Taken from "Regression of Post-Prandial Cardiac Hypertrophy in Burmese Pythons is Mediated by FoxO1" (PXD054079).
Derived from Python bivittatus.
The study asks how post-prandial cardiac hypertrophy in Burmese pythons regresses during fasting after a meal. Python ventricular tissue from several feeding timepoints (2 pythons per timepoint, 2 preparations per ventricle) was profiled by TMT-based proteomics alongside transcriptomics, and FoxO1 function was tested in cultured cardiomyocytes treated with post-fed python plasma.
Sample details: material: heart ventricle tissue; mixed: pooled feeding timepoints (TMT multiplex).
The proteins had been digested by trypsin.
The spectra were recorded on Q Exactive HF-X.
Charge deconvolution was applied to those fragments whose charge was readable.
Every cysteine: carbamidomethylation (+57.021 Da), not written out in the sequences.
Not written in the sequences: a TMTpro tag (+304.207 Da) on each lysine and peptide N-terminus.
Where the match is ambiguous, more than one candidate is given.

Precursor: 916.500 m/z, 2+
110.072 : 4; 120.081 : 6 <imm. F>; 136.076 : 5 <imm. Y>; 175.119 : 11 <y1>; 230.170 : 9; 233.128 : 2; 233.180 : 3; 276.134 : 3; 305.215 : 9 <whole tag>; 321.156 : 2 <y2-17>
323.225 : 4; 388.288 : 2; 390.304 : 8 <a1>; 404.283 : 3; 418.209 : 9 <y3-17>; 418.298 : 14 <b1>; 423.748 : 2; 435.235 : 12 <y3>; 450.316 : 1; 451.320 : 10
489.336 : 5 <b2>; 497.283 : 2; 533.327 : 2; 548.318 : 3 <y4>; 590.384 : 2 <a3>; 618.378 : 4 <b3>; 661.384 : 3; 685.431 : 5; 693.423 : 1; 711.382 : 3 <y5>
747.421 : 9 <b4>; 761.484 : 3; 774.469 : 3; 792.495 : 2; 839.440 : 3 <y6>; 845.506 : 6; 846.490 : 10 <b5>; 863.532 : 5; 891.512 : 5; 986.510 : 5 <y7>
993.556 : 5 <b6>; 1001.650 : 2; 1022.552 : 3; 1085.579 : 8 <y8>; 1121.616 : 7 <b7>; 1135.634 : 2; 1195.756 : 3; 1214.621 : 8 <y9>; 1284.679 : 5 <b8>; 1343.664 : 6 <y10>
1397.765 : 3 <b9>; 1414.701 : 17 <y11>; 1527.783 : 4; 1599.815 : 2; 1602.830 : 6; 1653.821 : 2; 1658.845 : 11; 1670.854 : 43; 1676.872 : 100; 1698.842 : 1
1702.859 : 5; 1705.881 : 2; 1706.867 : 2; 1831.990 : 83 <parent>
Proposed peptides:
#1 LAEEVFQYIPYR (0.99)
Theoretical neutral mass: 1830.9841 Da
Matched intensity: 49%
Cleavages seen: 10 of 11
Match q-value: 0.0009
Species: Python bivittatus
Observed mass: 1830.985 Da
Specificity: one end was not made by the enzyme
Order not fixed by the main ion series: P10-Y11